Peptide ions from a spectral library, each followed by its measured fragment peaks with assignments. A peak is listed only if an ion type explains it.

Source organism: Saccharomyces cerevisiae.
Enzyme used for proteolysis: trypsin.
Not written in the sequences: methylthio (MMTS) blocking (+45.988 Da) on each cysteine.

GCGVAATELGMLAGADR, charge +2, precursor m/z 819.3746
175.120	27	y1
264.048	32	b3
363.118	11	b4
406.163	26	a5
418.206	20	y4
434.156	10	b5
477.194	12	a6
489.244	21	y5
505.192	6	b6
588.234	9	b7-H2O
602.330	19	y6
733.367	23	y7
790.391	100	y8
903.476	63	y9
1032.517	54	y10
1133.566	99	y11
1204.604	83	y12
1257.620	9	y13-H2O
1275.640	91	y13
Chance of being right: 99%

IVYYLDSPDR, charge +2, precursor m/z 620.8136
136.076	89	immonium Y
158.094	12	y1-NH3
175.122	30	y1
185.166	91	a2
213.161	48	b2
249.161	17	int(YL-CO)
277.154	12	int(YL)
299.140	32	int(YY-CO)
327.133	18	int(YY)
474.233	59	y4
589.260	35	y5
702.346	58	y6
865.410	63	y7
1028.474	100	y8
1127.543	13	y9
Chance of being right: 99%

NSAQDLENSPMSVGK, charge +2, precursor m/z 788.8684
101.072	16	immonium Q
129.103	28	y1-H2O
130.087	11	y1-NH3
147.113	21	y1
174.087	35	a2
184.072	12	b2-H2O
186.125	14	y2-H2O
187.109	9	y2-NH3
200.104	11	int(AQ)
202.083	100	b2
204.135	95	y2
244.094	12	int(QD)
255.110	24	b3-H2O
256.095	14	b3-NH3
273.120	58	b3
303.205	24	y3
315.131	21	int(AQD)
384.153	9	b4-NH3
390.236	39	y4
401.180	11	b4
516.210	13	b5
618.329	57	y6
705.363	30	y7
740.327	10	b7-H2O
741.315	10	b7-NH3
802.385	10	y8-NH3
819.403	37	y8
930.437	9	y9-H2O
948.450	43	y9
1176.565	31	y11
1287.592	13	y12-NH3
1304.613	8	y12
Chance of being right: 99%

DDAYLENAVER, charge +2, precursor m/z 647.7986
136.076	43	immonium Y
158.093	4	y1-NH3
175.120	15	y1
186.088	4	int(NA)
203.067	11	a2
207.114	11	int(AY-CO)
215.140	3	int(LE-CO)
231.062	57	b2
235.109	6	int(AY)
243.136	3	int(LE)
249.161	7	int(YL-CO)
274.104	10	a3
277.155	4	int(YL)
287.137	3	y2-NH3
302.099	63	b3
304.163	6	y2
403.231	6	y3
437.169	6	a4
465.163	9	b4
474.266	10	y4
571.291	3	y5-NH3
588.312	30	y5
699.343	7	y6-H2O
700.334	6	y6-NH3
717.355	75	y6
813.412	4	y7-NH3
830.440	100	y7
976.474	2	y8-NH3
993.504	41	y8
1064.539	8	y9
Chance of being right: 99%